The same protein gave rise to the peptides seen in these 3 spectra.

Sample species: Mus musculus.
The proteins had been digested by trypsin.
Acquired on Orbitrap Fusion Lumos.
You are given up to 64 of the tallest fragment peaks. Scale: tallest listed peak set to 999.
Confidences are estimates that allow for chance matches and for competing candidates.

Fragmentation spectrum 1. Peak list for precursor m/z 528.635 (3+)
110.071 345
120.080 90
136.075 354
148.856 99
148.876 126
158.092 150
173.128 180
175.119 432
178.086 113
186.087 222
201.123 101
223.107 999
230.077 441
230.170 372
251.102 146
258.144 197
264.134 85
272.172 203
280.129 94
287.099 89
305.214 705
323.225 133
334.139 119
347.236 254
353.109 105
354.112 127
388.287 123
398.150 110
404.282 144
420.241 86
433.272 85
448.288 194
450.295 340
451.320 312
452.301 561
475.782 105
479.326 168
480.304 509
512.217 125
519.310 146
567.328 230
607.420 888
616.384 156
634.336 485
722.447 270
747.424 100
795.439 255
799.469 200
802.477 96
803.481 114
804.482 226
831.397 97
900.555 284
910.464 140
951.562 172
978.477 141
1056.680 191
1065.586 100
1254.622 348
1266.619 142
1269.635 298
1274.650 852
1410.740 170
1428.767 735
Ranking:
* (tmtpro)-VDDIDDK(tmtpro)R | 99%
Matched peaks:
110.071 345 unknown
120.080 90 unknown
136.075 354 unknown
148.856 99 unknown
148.876 126 unknown
158.092 150 y1-NH3
173.128 180 unknown
175.119 432 y1
178.086 113 unknown
186.087 222 unknown
201.123 101 unknown
223.107 999 unknown
230.077 441 unknown
230.170 372 unknown
251.102 146 unknown
258.144 197 unknown
264.134 85 unknown
272.172 203 unknown
280.129 94 unknown
287.099 89 unknown
305.214 705 tag ion
323.225 133 unknown
334.139 119 unknown
347.236 254 unknown
353.109 105 unknown
354.112 127 unknown
388.287 123 unknown
398.150 110 unknown
404.282 144 b1
420.241 86 unknown
433.272 85 unknown
448.288 194 unknown
450.295 340 unknown
451.320 312 unknown
452.301 561 unknown
475.782 105 y5^2
479.326 168 unknown
480.304 509 unknown
512.217 125 unknown
519.310 146 b2
567.328 230 unknown
607.420 888 y2
616.384 156 unknown
634.336 485 b3
722.447 270 y3
747.424 100 b4
795.439 255 unknown
799.469 200 unknown
802.477 96 unknown
803.481 114 unknown
804.482 226 unknown
831.397 97 unknown
900.555 284 unknown
910.464 140 unknown
951.562 172 unknown
978.477 141 unknown
1056.680 191 unknown
1065.586 100 y6
1254.622 348 unknown
1266.619 142 unknown
1269.635 298 unknown
1274.650 852 unknown
1410.740 170 unknown
1428.767 735 unknown

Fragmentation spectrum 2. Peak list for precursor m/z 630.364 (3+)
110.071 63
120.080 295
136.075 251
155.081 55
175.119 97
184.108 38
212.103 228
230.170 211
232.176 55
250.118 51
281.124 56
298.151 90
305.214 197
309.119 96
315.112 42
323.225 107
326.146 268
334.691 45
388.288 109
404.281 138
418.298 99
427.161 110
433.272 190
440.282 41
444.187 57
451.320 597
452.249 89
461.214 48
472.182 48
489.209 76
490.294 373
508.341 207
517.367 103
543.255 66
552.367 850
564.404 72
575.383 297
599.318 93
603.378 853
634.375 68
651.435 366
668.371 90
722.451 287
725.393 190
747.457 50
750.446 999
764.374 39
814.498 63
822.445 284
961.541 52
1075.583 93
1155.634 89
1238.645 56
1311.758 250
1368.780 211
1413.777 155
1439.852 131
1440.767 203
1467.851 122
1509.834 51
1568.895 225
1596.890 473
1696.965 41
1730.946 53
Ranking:
* (tmtpro)-QGLFPNNYVTK(tmtpro) | 99%
Matched peaks:
110.071 63 unknown
120.080 295 imm F
136.075 251 imm Y
155.081 55 unknown
175.119 97 unknown
184.108 38 PN-CO internal
212.103 228 PN internal
230.170 211 unknown
232.176 55 unknown
250.118 51 unknown
281.124 56 unknown
298.151 90 unknown
305.214 197 tag ion
309.119 96 unknown
315.112 42 unknown
323.225 107 unknown
326.146 268 PNN internal
334.691 45 unknown
388.288 109 unknown
404.281 138 unknown
418.298 99 unknown
427.161 110 unknown
433.272 190 b1
440.282 41 unknown
444.187 57 unknown
451.320 597 y1
452.249 89 unknown
461.214 48 unknown
472.182 48 unknown
489.209 76 PNNY internal
490.294 373 b2
508.341 207 unknown
517.367 103 unknown
543.255 66 unknown
552.367 850 y2
564.404 72 unknown
575.383 297 a3
599.318 93 unknown
603.378 853 b3
634.375 68 unknown
651.435 366 y3
668.371 90 unknown
722.451 287 a4
725.393 190 unknown
747.457 50 unknown
750.446 999 b4
764.374 39 unknown
814.498 63 y4
822.445 284 unknown
961.541 52 b6
1075.583 93 b7
1155.634 89 unknown
1238.645 56 b8
1311.758 250 unknown
1368.780 211 unknown
1413.777 155 unknown
1439.852 131 unknown
1440.767 203 unknown
1467.851 122 unknown
1509.834 51 unknown
1568.895 225 unknown
1596.890 473 unknown
1696.965 41 unknown
1730.946 53 unknown

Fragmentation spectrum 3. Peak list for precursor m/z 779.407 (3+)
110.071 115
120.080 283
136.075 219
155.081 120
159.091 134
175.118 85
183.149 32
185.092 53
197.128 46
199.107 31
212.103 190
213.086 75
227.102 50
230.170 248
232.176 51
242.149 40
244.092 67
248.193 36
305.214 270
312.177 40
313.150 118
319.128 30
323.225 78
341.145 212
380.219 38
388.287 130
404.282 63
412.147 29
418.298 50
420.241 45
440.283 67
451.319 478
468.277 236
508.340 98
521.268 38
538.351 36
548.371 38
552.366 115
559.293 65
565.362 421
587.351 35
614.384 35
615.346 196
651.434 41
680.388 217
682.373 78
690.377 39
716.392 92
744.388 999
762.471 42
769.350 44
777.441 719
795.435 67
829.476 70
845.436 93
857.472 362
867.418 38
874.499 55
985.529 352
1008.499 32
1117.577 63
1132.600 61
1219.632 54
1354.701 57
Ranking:
* (tmtpro)-YFEIQFSPGGEPDGGK(tmtpro) | 99%
Matched peaks:
110.071 115 unknown
120.080 283 imm F
136.075 219 imm Y
155.081 120 PG internal
159.091 134 unknown
175.118 85 unknown
183.149 32 unknown
185.092 53 SP internal
197.128 46 unknown
199.107 31 EP-CO internal
212.103 190 PGG internal
213.086 75 PD internal
227.102 50 EP internal
230.170 248 unknown
232.176 51 unknown
242.149 40 IQ internal
244.092 67 GGE internal
248.193 36 unknown
305.214 270 tag ion
312.177 40 unknown
313.150 118 unknown
319.128 30 unknown
323.225 78 unknown
341.145 212 PGGE internal
380.219 38 y5-H2O^2
388.287 130 unknown
404.282 63 unknown
412.147 29 unknown
418.298 50 unknown
420.241 45 unknown
440.283 67 a1
451.319 478 y1
468.277 236 b1
508.340 98 y2
521.268 38 unknown
538.351 36 unknown
548.371 38 unknown
552.366 115 unknown
559.293 65 y9^2
565.362 421 y3
587.351 35 a2
614.384 35 unknown
615.346 196 b2
651.434 41 unknown
680.388 217 y4
682.373 78 unknown
690.377 39 unknown
716.392 92 a3
744.388 999 b3
762.471 42 unknown
769.350 44 unknown
777.441 719 y5
795.435 67 unknown
829.476 70 a4
845.436 93 unknown
857.472 362 b4
867.418 38 unknown
874.499 55 unknown
985.529 352 b5
1008.499 32 unknown
1117.577 63 y9
1132.600 61 b6
1219.632 54 b7
1354.701 57 unknown

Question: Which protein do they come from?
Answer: Unconventional myosin-Ie (Myo1e, E9Q634).

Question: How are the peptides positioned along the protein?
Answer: YFEIQFSPGGEPDGGK (173-188), VDDIDDKR (246-253), QGLFPNNYVTK (1096-1106).

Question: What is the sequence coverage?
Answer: 3% of the sequence (35 out of 1107 residues).